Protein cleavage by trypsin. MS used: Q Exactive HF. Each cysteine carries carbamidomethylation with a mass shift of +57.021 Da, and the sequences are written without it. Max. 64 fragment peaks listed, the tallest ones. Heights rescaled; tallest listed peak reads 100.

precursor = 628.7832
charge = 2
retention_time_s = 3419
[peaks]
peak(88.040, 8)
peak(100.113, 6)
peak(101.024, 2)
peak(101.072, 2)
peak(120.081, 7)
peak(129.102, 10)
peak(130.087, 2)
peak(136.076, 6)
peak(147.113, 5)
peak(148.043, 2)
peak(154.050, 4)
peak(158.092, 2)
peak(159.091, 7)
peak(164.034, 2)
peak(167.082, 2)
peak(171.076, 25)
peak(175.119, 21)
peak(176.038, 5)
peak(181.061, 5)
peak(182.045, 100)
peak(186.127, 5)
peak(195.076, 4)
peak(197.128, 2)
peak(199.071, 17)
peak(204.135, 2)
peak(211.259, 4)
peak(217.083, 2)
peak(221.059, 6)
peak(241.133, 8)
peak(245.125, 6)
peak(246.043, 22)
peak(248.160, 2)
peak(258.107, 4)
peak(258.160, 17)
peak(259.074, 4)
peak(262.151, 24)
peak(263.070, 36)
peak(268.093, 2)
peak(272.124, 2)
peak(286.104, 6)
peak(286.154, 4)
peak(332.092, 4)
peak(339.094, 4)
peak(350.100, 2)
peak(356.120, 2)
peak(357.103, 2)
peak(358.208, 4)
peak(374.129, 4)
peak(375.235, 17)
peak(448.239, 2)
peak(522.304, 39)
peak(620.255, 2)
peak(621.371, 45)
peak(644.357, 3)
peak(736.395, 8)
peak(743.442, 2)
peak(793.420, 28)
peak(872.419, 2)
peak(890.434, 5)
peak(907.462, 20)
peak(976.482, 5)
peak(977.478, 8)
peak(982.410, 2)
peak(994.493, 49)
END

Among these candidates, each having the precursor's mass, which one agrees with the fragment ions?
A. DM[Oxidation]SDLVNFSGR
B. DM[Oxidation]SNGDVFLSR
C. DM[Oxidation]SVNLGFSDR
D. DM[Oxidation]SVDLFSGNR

Final answer: B, DM[Oxidation]SNGDVFLSR.

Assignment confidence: 0.99
Explained peaks:
a1 88.040
immonium F 120.081
y1-NH3 158.092
y1 175.119
b2-CH4SO 199.071
y2-NH3 245.125
y2 262.151
b2 263.070
GDV internal 272.124
b3-CH4SO 286.104
b3-H2O 332.092
b3 350.100
y3-NH3 358.208
SNGD internal 374.129
y3 375.235
y4 522.304
y5 621.371
y6 736.395
y7 793.420
y8-NH3 890.434
y8 907.462
y9-H2O 976.482
y9 994.493